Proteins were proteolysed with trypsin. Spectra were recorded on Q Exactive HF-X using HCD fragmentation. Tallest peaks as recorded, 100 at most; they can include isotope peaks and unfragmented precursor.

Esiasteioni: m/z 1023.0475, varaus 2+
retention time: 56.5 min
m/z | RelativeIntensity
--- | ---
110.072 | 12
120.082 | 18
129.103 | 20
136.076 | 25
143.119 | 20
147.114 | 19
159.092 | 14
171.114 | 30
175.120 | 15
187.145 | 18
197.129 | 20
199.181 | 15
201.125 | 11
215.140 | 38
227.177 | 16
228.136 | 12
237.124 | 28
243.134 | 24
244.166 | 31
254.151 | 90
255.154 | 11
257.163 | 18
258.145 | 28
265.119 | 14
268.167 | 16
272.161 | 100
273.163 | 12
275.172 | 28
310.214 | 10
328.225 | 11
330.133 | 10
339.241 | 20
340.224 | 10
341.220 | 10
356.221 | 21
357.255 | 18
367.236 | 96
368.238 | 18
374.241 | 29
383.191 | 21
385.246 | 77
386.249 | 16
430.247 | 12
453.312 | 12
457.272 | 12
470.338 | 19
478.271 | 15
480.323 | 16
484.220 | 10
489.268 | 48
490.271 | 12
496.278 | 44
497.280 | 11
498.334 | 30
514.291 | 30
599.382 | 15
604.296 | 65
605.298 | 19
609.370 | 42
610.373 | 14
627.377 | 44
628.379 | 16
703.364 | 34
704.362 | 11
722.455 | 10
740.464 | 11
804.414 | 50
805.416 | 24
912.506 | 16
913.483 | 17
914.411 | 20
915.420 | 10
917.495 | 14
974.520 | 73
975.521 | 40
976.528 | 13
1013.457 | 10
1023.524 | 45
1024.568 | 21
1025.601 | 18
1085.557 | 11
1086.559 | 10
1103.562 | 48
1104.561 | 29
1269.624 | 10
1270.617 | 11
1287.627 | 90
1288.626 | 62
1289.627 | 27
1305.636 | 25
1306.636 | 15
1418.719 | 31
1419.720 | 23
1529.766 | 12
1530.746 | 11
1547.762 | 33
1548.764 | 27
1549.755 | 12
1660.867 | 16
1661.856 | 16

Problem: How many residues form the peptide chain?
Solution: It contains 18 residues.

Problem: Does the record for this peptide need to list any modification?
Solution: The answer is yes: oxidation on W8.

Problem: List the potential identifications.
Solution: GLTLIELW(+15.99)EGLTVDDVQK - 90%

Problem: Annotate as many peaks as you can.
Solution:
129.103	y1-H2O
143.119	a2
147.114	y1
159.092	immonium W
171.114	b2
187.145	int. LT-CO
197.129	int. LT-H2O
199.181	int. LI-CO
201.125	int. TV
215.140	int. LT
227.177	int. LI
228.136	int. VQ
243.134	int. IE
244.166	a3
254.151	b3-H2O
255.154	b3-H2O M+1
257.163	y2-H2O
258.145	y2-NH3
272.161	b3
273.163	b3 M+1
275.172	y2
310.214	int. LTL-H2O
328.225	int. LTL
330.133	int. VDD
356.221	int. LIE
367.236	b4-H2O
368.238	b4-H2O M+1
374.241	y3
385.246	b4
386.249	b4 M+1
470.338	a5
480.323	b5-H2O
489.268	y4
490.271	y4 M+1
498.334	b5
599.382	a6
604.296	y5
605.298	y5 M+1
627.377	b6
628.379	b6 M+1
703.364	y6
704.362	y6 M+1
740.464	b7
804.414	y7
805.416	y7 M+1
917.495	y8
974.520	y9
975.521	y9 M+1
976.528	y9 M+2
1085.557	y10-H2O
1086.559	y10-H2O M+1
1103.562	y10
1104.561	y10 M+1
1287.627	y11-H2O
1288.626	y11-H2O M+1
1289.627	y11-H2O M+2
1305.636	y11
1306.636	y11 M+1
1418.719	y12
1419.720	y12 M+1
1529.766	y13-H2O
1530.746	y13-NH3
1547.762	y13
1548.764	y13 M+1
1549.755	y13 M+2

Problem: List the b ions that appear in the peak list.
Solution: b2, b3, b4, b5, b6 and b7.

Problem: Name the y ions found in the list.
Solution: y1, y2, y3, y4, y5, y6, y7, y8, y9, y10, y11, y12 and y13.